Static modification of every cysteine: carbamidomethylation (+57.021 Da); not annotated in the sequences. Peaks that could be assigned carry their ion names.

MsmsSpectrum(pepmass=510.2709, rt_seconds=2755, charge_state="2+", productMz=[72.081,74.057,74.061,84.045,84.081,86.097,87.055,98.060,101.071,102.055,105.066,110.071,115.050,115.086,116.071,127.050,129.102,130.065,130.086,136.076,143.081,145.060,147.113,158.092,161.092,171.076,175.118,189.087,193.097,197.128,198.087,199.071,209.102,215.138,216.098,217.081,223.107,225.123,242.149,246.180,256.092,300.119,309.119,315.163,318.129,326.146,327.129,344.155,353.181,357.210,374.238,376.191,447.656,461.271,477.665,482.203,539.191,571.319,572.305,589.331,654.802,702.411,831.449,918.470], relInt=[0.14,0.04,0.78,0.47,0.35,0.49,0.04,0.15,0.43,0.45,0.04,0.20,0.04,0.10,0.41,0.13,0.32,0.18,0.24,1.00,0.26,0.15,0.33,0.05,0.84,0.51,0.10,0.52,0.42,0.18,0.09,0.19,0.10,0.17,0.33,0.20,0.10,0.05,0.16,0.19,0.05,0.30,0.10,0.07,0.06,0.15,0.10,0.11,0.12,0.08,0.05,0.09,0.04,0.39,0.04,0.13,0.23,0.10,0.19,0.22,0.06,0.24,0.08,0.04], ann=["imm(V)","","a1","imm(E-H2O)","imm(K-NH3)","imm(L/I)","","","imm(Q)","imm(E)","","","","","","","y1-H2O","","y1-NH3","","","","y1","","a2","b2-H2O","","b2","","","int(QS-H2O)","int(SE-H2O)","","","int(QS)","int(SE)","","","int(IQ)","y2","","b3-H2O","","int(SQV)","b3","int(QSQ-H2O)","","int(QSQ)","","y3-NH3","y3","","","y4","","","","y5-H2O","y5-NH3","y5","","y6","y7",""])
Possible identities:
1. TSEIQSQVK	0.99
Modifications: none | Theoretical neutral mass: 1018.5295 Da | Precursor error: -2.2 ppm | Matched intensity: 65% | Cleavages seen: 7 of 8 | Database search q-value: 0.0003 | Protein match: Apolipoprotein A-II (Apoa2, Q6LD55) | Residues: 54-62 | Protein's organism: Mus musculus | Measured neutral mass: 1018.527 Da

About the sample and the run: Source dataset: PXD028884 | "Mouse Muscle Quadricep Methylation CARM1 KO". The specimen is from Mus musculus. Sample details: material: quadriceps muscle; genotype: CARM1 muscle knockout; extract: monomethyl arginine immunoaffinity enrichment. The protease here was trypsin. Acquisition: HCD on Q Exactive HF.